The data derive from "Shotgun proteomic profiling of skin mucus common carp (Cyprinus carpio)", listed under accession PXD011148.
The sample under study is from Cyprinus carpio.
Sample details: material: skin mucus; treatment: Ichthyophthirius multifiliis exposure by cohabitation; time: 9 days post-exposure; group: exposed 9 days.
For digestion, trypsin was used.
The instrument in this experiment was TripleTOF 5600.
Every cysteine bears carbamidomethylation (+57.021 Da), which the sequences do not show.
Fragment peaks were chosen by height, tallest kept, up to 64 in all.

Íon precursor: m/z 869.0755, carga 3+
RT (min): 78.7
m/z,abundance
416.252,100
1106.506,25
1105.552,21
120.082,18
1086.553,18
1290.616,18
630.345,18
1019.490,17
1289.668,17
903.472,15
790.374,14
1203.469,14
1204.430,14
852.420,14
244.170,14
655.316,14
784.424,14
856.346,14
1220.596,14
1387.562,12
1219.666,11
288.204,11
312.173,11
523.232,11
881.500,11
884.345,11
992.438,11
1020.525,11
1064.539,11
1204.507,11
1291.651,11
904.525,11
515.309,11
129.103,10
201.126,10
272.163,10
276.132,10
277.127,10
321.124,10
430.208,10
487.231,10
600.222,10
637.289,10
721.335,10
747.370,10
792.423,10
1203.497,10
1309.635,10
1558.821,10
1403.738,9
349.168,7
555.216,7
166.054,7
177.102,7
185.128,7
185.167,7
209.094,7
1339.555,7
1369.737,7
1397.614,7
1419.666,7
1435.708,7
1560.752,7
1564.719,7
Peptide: GSDRM(+15.99)SSFGDFIALSDICDVPTAK, probable, 90%
PTMs: oxidation on M5 | Theoretical neutral mass: 2604.1836 Da | Mass error: +8.1 ppm | Matched intensity: 29% | Backbone bonds with an ion: 7 of 23 | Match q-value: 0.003 | Precursor neutral mass: 2604.205 Da | Order taken from the database: G1-F8, G9-F11, I12-D16, P21-K24
Peak assignments:
y4 416.252
imm. F 120.082
y6 630.345
y8 903.472
y7 790.374
b11 1203.469
y16-H2O++ 852.420
b8 884.345
y5 515.309
y1-H2O 129.103
y2-NH3 201.126